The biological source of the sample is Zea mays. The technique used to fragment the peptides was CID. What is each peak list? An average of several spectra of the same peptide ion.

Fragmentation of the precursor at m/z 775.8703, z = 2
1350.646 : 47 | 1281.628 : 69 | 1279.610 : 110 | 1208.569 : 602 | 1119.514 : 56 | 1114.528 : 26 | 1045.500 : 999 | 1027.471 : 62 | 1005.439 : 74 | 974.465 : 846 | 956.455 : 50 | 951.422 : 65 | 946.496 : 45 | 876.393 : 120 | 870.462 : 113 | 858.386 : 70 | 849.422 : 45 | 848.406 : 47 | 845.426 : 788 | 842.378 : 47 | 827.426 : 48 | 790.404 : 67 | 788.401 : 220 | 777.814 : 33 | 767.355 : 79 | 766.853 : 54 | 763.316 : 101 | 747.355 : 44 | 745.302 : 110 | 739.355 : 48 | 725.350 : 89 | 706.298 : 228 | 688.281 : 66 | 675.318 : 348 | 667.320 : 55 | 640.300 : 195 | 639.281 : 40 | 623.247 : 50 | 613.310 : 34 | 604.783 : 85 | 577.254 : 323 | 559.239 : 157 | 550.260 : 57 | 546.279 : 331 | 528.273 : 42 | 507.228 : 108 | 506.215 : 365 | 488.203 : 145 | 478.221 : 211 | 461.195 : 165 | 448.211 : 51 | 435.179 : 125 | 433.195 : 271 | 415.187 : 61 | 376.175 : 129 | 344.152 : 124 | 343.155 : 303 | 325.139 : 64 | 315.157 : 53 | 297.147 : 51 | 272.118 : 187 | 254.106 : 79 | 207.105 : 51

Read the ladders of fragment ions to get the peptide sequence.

The precursor's neutral mass is 1549.726 Da, given m/z 775.8703 and charge 2+.

Start at 19.018 (water plus a proton) and follow the y series from the C-terminus:
y 376.175: +357.157 = a gap of unknown composition
y 433.195: +57.020 = G
y 546.279: +113.084 = L/I
y 675.318: +129.039 = E
y 788.401: +113.083 = L/I
y 845.426: +57.025 = G
y 974.465: +129.039 = E
y 1045.500: +71.035 = A
y 1208.569: +163.069 = Y
y 1279.610: +71.041 = A
y 1350.646: +71.036 = A
Gap from the last y ion to MH+: 200.09 = a gap, perhaps A + E

The b series goes from the N-terminus, and its starting value is a proton (1.007):
b 272.118: +271.111 = a gap, perhaps D + R
b 343.155: +71.037 = A
b 506.215: +163.060 = Y
b 577.254: +71.039 = A
b 706.298: +129.044 = E
b 763.316: +57.018 = G
b 876.393: +113.077 = L/I
b 1005.439: +129.046 = E

The steps fix [200.09 Da]AAYAEGLELG[357.157 Da], where a mass stands for residues that they leave open. L = Leu or Ile.

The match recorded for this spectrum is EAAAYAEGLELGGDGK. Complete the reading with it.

200.09 Da is EA, whose residues add up to 200.080.
357.157 Da is GDGK, whose residues add up to 357.165.
Whole peptide: calculated 1549.726 Da, measured 1549.726.

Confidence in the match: 99%
Peak identities:
y4 376.175
y5 433.195
y6 546.279
y7 675.318
y8 788.401
y9 845.426
y10 974.465
y11 1045.500
y12 1208.569
y12^2 604.783
y13 1279.610
y13^2 640.300
y14 1350.646
b3 272.118
b4 343.155
b5 506.215
b6 577.254
b7 706.298
b8 763.316
b9 876.393
b10 1005.439
y5-18 415.187
y6-18 528.273
y9-18 827.426
y10-18 956.455
y11-18 1027.471
b3-18 254.106
b4-18 325.139
b5-18 488.203
b6-18 559.239
b7-18 688.281
b8-18 745.302
b9-18 858.386
a4 315.157
a5 478.221
a9 848.406
prec-18^2 766.853
prec-17^2 767.355
internal-AYAE 435.179
b4 isotope 344.152
a9 isotope 849.422